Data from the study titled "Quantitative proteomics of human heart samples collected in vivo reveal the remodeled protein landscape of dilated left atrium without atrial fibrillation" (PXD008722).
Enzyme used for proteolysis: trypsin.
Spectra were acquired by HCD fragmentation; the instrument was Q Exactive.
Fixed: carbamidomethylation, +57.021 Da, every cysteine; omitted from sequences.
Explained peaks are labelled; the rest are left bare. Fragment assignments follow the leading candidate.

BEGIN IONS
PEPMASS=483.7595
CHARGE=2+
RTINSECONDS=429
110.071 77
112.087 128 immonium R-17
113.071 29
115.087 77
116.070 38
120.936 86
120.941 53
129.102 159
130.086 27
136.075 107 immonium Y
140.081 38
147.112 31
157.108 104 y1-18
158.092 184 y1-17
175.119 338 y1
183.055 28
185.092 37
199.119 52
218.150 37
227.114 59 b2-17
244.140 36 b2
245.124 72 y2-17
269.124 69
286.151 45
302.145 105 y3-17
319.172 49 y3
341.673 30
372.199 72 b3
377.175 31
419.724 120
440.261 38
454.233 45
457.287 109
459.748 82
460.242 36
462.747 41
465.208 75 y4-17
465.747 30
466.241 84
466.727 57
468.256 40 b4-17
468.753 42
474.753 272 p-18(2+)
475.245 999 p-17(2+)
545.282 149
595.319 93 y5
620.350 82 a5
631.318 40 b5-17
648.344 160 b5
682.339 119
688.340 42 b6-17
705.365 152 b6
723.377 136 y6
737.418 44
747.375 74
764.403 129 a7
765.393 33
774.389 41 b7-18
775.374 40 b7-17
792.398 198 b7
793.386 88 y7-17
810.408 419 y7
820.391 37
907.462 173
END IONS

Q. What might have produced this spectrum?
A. {"RSQIYGSR": "near certain, 99%"}